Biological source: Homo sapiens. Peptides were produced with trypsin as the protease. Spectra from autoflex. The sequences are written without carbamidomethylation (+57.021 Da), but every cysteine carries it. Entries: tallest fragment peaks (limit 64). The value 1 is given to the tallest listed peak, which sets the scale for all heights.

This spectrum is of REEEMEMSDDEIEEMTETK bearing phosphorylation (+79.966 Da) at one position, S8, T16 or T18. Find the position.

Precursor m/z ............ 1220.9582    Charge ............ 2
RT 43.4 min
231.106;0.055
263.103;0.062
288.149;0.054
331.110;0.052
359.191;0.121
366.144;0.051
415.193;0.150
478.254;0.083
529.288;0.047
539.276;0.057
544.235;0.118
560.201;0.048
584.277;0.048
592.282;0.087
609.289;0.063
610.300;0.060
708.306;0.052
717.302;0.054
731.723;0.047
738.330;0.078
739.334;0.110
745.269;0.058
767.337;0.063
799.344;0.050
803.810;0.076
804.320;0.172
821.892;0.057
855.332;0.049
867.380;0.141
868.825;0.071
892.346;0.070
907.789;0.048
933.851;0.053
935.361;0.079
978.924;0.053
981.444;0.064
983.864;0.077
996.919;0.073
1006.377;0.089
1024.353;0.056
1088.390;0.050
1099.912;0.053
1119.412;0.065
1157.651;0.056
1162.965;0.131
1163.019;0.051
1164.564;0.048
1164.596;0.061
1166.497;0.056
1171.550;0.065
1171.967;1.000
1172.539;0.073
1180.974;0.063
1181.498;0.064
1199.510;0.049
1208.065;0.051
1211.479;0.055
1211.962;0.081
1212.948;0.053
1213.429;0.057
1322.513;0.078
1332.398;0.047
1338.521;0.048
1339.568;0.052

With the modification at S8, the peptide reads REEEMEMS(+79.97)DDEIEEMTETK. The site that agrees with y4 at 478.254, y6 at 738.330 and y7 at 867.380 is S8 and not T16. y4 at 478.254, y6 at 738.330 and y7 at 867.380 will fit S8 but will not fit T18.

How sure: very high
Assignments: 478.25 y4, 609.29 y5, 738.33 y6, 867.38 y7, 1339.57 y11, 415.19 b3, 544.24 b4, 804.32 b6, 935.36 b7, 1332.40 b10, 359.19 y3-H2O, 1322.51 y11-NH3, 745.27 y12-NH3++, 1119.41 b9-H3PO4, 560.20 b9-H3PO4++, 983.86 b16-H3PO4++, 1024.35 b16-NH3++, 1088.39 b17-H2O++, 1171.97 precursor-H3PO4++, 1211.96 precursor-H2O++